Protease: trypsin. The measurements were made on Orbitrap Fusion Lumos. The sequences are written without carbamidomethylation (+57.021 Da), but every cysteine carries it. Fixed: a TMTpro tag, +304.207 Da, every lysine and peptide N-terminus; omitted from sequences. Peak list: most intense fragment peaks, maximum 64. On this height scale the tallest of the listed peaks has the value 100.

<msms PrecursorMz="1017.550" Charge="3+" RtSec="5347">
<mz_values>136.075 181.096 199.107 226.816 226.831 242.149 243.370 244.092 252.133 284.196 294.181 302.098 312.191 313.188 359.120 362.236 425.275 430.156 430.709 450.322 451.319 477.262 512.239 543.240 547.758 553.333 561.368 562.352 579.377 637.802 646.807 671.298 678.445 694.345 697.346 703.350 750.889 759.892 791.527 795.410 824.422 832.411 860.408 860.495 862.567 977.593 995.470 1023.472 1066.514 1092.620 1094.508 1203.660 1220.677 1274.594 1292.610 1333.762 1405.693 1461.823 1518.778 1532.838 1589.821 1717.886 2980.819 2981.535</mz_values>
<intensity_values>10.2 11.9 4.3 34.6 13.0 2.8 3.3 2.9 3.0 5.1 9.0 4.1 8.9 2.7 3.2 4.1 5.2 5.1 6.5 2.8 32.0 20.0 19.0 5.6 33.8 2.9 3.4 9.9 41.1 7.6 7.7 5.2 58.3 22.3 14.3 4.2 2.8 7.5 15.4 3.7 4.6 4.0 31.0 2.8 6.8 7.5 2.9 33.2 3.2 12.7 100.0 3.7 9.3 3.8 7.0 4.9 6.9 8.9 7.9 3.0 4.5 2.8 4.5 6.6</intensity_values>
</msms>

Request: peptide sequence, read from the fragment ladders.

Precursor m/z 1017.550 at 3+ works out to 3049.628 Da neutral mass.

y ladder (C-terminus first), start = water + proton (19.018):
y1 451.319: +432.301 = K(+304.21)
y2 579.377: +128.058 = Q
y3 678.445: +99.068 = V
y4 791.527: +113.082 = L/I
y5 862.567: +71.040 = A
y6 977.593: +115.026 = D
y7 1092.620: +115.027 = D
y8 1220.677: +128.057 = Q
y9 1333.762: +113.085 = L/I
y ion 1461.823: +128.061 = tentatively Q, or A + G, order unknown
From: last y ion; to: whole peptide (MH+); difference: 1588.81 = unidentified residues

The b series is read from the N-terminus and starts from a proton (1.007):
b1 362.236: +361.229 = G with the terminal +304.21
b2 477.262: +115.026 = maybe D
b4 697.346: +220.084 = tentatively G + Y, order unknown
b5 860.408: +163.062 = Y
b6 1023.472: +163.064 = Y
b7 1094.508: +71.036 = A
b9 1292.610: +198.102 = tentatively P + T, order unknown
b10 1405.693: +113.083 = L/I
b11 1518.778: +113.085 = L/I
b12 1589.821: +71.043 = A
b ion 1717.886: +128.065 = tentatively Q, or A + G, order unknown

Reading, N- to C-terminus: G[115.026 Da][220.084 Da]YYA[198.102 Da]LLA[128.065 Da]LQDDALVQK (unresolved stretches are given as masses). Leu and Ile weigh the same, so both are written L.

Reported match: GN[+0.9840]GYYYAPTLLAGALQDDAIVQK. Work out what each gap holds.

115.026 = N[+0.9840] (calculated 115.027)
220.084 = GY (calculated 220.085)
198.102 = PT (calculated 198.100)
128.065 = GA (calculated 128.059)
Its calculated mass is 3049.626 Da, and the precursor gives 3049.628.

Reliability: 99%
Ions assigned: immonium Y 136.075 | internal PT-H2O 181.096 | internal PT 199.107 | internal LQ 242.149 | internal QD 244.092 | internal AIV 284.196 | internal PTL-H2O 294.181 | internal DDA 302.098 | internal PTL 312.191 | internal ALQ 313.188 | internal QDD 359.120 | b1 362.236 | internal PTLL 425.275 | internal QDDA 430.156 | y1 451.319 | b2 477.262 | internal PTLLAG 553.333 | y2-H2O 561.368 | y2-NH3 562.352 | y2 579.377 | y3 678.445 | b4 697.346 | y4 791.527 | a5 832.411 | b5 860.408 | y5 862.567 | y6 977.593 | b6 1023.472 | a7 1066.514 | y7 1092.620 | b7 1094.508 | y8-NH3 1203.660 | y8 1220.677 | b9-H2O 1274.594 | b9 1292.610 | y9 1333.762 | b10 1405.693 | y11 1461.823 | b11 1518.778 | b12 1589.821 | b14 1717.886